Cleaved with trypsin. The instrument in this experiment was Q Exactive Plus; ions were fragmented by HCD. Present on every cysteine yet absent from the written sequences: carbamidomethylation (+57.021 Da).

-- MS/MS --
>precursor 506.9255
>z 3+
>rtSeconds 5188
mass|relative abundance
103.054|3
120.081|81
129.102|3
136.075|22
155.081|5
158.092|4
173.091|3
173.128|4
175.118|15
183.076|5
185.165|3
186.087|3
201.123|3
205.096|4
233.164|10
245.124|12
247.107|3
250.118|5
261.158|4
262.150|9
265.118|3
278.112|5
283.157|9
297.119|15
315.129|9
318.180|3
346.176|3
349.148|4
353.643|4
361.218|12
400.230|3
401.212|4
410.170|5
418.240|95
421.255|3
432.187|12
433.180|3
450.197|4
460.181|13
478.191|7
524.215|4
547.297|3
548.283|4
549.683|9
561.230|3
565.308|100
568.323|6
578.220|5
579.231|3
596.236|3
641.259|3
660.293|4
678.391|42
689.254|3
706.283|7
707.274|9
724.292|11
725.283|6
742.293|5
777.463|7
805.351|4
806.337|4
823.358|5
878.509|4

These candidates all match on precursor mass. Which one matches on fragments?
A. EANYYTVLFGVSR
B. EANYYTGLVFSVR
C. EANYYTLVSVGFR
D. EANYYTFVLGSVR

Answer: A

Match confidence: 99%
Matched peaks: 175.118 y1 | 262.150 y2 | 361.218 y3 | 418.240 y4 | 565.308 y5 | 283.157 y5++ | 678.391 y6 | 777.463 y7 | 878.509 y8 | 315.129 b3 | 478.191 b4 | 641.259 b5 | 158.092 y1-NH3 | 245.124 y2-NH3 | 400.230 y4-H2O | 401.212 y4-NH3 | 547.297 y5-H2O | 548.283 y5-NH3 | 183.076 b2-H2O | 297.119 b3-H2O | 460.181 b4-H2O | 724.292 b6-H2O | 725.283 b6-NH3 | 823.358 b7-H2O | 173.091 a2 | 450.197 a4 | 173.128 internal-TV-CO | 186.087 internal-AN | 201.123 internal-TV | 205.096 internal-FG | 233.164 internal-LF-CO | 247.107 internal-YT-H2O | 250.118 internal-NY-CO | 261.158 internal-LF | 265.118 internal-YT | 278.112 internal-NY | 318.180 internal-LFG | 349.148 internal-ANY | 120.081 Imm-F | 136.075 Imm-Y